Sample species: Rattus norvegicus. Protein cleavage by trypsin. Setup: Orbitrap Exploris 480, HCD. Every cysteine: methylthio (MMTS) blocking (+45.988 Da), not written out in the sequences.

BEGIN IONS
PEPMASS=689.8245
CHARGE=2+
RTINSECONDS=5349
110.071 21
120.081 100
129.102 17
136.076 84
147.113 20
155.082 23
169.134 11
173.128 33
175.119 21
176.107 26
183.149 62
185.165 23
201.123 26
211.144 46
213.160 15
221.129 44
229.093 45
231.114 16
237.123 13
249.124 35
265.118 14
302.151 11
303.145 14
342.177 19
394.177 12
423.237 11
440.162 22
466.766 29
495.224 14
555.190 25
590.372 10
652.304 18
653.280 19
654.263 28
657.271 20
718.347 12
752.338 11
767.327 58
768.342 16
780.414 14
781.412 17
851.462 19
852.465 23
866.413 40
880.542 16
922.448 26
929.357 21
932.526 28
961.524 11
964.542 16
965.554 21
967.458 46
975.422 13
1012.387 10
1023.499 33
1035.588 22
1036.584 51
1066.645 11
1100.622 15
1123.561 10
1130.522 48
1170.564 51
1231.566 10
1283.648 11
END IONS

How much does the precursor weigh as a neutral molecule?
With 1.00728 as the proton mass, (m/z − 1.00728) × 2 = 1377.634 Da.

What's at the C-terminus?
Lysine (K).

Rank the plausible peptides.
FTYTVLVDGCSK (prob. 99%)

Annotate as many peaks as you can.
imm F at 120.08 | y1-18 at 129.10 | imm Y at 136.08 | y1 at 147.11 | a2 at 221.13 | b2-18 at 231.11 | b2 at 249.12 | b3-18 at 394.18 | y4 at 440.16 | b4-18 at 495.22 | y5 at 555.19 | y6 at 654.26 | y8 at 866.41 | y9 at 967.46 | y10 at 1130.52 | y11 at 1231.57